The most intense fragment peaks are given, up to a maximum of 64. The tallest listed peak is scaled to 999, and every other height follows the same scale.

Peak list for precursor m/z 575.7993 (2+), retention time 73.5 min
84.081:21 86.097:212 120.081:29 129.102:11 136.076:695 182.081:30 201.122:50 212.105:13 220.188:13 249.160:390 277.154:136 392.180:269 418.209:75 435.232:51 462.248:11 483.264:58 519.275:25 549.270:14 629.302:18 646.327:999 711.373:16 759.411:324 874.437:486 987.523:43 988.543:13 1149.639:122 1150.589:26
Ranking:
1. YLDIPNPRY: confident, 99%
PTMs: none
Formula: C54H79N13O15
Precursor error: +1.9 ppm
Share of listed intensity explained: 91%
Backbone bonds with an ion: 7 of 8
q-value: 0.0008
Species: Homo sapiens
Observed mass: 1149.584 Da
Order not shown by the fragments: P7-R8
Ions assigned: y5 (646.327); immonium Y (136.076); y7 (874.437); a2 (249.160); y6 (759.411); b3 (392.180); immonium L/I (86.097); b2 (277.154); y3-NH3 (418.209); y3 (435.232); y8 (987.523); y1 (182.081); parent (1150.589); y5-NH3 (629.302); y4 (549.270)

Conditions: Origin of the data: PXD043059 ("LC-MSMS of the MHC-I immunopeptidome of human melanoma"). The sample analysed here came from Homo sapiens. Sample details: extract: MHC class I immunoprecipitated peptides. Protease: none. The experiment used orbitrap as its mass spectrometer.